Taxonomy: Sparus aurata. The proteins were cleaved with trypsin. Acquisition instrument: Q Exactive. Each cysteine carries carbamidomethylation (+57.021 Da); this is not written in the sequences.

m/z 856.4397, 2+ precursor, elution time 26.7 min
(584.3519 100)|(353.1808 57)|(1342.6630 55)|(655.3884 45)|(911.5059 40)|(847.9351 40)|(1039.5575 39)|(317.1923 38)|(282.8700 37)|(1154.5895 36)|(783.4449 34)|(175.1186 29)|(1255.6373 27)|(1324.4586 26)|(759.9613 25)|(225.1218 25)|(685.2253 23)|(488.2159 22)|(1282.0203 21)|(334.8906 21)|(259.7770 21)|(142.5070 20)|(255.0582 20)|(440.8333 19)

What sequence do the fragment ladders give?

Neutral mass 1710.865 Da (precursor m/z 856.4397, 2+).

The y series is read from the C-terminus and starts from water plus a proton (19.018):
y1 175.1186: +156.1008 = R
y3 317.1923: +142.0737 = perhaps A + A
y? 584.3519: +267.1596 = a gap of unknown composition
y? 655.3884: +71.0365 = A
y? 783.4449: +128.0565 = Q
y? 911.5059: +128.0610 = Q
y? 1039.5575: +128.0516 = Q
y? 1154.5895: +115.0320 = D
y? 1255.6373: +101.0478 = T
y? 1342.6630: +87.0257 = S
Remainder from the last y ion to MH+: 369.21 = a gap of unknown composition

Sequence with mass gaps: [369.21]STDQQQA[267.1596][142.0737]R.

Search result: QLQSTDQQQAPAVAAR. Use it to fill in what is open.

Gap 369.21 -> QLQ (369.201)
Gap 267.1596 -> PAV (267.158)
Gap 142.0737 -> AA (142.074)
Calculated mass 1710.865 Da; observed 1710.865 Da.

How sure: very strong
Ion assignments: 175.1186 = y1, 225.1218 = b2-NH3, 317.1923 = y3, 353.1808 = b3-NH3, 584.3519 = y6, 655.3884 = y7, 783.4449 = y8, 911.5059 = y9, 1039.5575 = y10, 1154.5895 = y11, 1255.6373 = y12, 1342.6630 = y13